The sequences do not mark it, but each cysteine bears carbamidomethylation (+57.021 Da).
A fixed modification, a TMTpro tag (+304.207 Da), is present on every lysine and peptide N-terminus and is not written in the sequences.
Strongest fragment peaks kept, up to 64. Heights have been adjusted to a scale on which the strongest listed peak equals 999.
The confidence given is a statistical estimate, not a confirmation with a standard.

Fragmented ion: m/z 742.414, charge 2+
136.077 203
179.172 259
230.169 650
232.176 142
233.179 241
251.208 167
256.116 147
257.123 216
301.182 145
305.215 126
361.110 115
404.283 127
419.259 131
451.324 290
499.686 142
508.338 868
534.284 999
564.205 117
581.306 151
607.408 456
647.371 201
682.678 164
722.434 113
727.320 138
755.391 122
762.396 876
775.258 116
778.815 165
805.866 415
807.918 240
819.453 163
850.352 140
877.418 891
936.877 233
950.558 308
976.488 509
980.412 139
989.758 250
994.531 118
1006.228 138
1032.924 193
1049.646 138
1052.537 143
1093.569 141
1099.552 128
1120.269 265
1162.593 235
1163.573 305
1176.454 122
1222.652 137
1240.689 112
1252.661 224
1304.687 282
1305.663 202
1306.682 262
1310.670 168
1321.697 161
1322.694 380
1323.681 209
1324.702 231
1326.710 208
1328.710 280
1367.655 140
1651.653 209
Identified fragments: 305.215: whole tag; 419.259: b1; 451.324: y1; 508.338: y2; 534.284: b2; 607.408: y3; 647.371: b3; 722.434: y4; 762.396: b4; 819.453: y5-18; 877.418: b5; 950.558: y6; 976.488: b6
Potential peptides:
1) NDLDDVGK, confident, 99%
Elemental formula: C51[13C]14H108N12[15N]4O22
Monoisotopic mass: 1482.8175 Da
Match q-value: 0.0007
From protein: Alanine--tRNA ligase, cytoplasmic (AARS1, P49588)
Location: 83-90
Protein's organism: Homo sapiens
Cleavage: one end was not made by the enzyme

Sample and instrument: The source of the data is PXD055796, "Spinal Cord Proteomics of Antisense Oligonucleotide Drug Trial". The biological source of the sample is Homo sapiens. Conditions of this sample: run type: fraction series; material: spinal cord tissue; extract: high-pH reversed-phase peptide fraction; fraction: 49. The digesting enzyme was trypsin. Peptides were fragmented with HCD and the spectra were recorded on Orbitrap Astral.